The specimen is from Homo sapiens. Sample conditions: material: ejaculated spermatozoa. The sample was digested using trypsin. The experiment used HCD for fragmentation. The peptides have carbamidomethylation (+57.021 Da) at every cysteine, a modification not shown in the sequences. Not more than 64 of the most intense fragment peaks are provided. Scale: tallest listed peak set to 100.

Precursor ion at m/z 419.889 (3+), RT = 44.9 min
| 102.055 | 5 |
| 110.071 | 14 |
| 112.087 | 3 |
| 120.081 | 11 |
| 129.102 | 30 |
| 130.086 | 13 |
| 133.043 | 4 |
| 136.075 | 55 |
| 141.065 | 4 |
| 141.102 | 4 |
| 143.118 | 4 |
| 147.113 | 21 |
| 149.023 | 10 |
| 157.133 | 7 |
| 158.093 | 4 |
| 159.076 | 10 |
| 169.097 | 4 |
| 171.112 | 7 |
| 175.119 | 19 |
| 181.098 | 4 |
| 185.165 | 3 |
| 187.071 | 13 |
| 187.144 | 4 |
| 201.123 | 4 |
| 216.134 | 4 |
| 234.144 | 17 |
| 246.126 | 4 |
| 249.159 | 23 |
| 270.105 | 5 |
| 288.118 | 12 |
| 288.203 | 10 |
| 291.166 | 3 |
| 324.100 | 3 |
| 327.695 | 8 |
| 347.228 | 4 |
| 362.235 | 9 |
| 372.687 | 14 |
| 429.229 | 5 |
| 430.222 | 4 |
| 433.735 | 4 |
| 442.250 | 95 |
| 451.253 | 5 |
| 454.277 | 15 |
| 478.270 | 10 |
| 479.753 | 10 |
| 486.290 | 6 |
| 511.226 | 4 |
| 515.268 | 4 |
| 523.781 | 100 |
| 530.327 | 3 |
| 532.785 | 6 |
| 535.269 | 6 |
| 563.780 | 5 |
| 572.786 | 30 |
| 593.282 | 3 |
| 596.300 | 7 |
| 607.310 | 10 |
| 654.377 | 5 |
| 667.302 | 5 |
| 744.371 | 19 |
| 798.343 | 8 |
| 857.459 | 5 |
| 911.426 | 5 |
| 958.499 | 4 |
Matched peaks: 147.113: y1; 234.144: y2; 347.228: y3; 478.270: y4; 607.310: y5; 744.371: y6; 372.687: y6++; 857.459: y7; 429.229: y7++; 958.499: y8; 479.753: y8++; 572.786: y10++; 171.112: b2; 911.426: b8; 129.102: y1-H2O; 130.086: y1-NH3; 216.134: y2-H2O; 535.269: y9-H2O++; 563.780: y10-H2O++; 143.118: a2; 270.105: int GET-H2O; 288.118: int GET; 102.055: imm(E); 110.071: imm(H)
Call: IGETLHEMLSK - 0.99
Modifications: none | Calculated mass: 1256.6435 Da | Source protein: Fibrous sheath-interacting protein 2 (FSIP2, Q5CZC0) | Position in protein: 1436-1446 | Species: Homo sapiens | Observed mass: 1256.645 Da | Residues the ladder does not order: none